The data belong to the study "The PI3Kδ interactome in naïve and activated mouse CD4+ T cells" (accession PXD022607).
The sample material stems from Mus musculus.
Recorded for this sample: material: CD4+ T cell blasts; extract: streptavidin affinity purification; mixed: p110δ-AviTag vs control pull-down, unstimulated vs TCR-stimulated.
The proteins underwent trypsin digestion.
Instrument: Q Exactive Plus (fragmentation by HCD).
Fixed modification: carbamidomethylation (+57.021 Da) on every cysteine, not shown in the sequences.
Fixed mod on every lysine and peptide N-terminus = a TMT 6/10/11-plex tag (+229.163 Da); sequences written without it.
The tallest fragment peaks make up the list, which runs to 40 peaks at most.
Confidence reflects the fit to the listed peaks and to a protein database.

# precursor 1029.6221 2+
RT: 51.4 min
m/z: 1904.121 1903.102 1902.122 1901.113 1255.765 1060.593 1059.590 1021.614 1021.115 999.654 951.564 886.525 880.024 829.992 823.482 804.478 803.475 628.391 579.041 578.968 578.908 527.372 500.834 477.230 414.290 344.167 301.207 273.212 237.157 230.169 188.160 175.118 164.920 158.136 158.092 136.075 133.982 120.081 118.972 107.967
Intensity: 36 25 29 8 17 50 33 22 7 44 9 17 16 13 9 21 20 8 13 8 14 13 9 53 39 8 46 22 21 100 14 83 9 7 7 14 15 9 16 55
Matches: {"ALLKDQQPGTFLLR": 0.90}
Mods: only the fixed ones; Molecular formula: C89[13C]8H162N22[15N]2O24; Error: -5.2 ppm; Explained intensity: 47%; Backbone bonds with an ion: 6 of 13; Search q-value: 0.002; Protein match: Signal transducer and activator of transcription 1 (Stat1, P42225); Residues: 589-602; Taxon: Mus musculus; Observed mass: 2057.230 Da; Residues whose order the peaks leave open: K4-D5, P8-L13
Assigned peaks: 120.081 -> imm(F); 158.092 -> y1-NH3+; 175.118 -> y1+; 230.169 -> tag ion; 273.212 -> a1+; 301.207 -> b1+; 414.290 -> b2+; 527.372 -> b3+; 628.391 -> b7++; 803.475 -> y7+; 999.654 -> b5+; 1021.115 -> parent-NH3++; 1059.590 -> y9+; 1255.765 -> b7+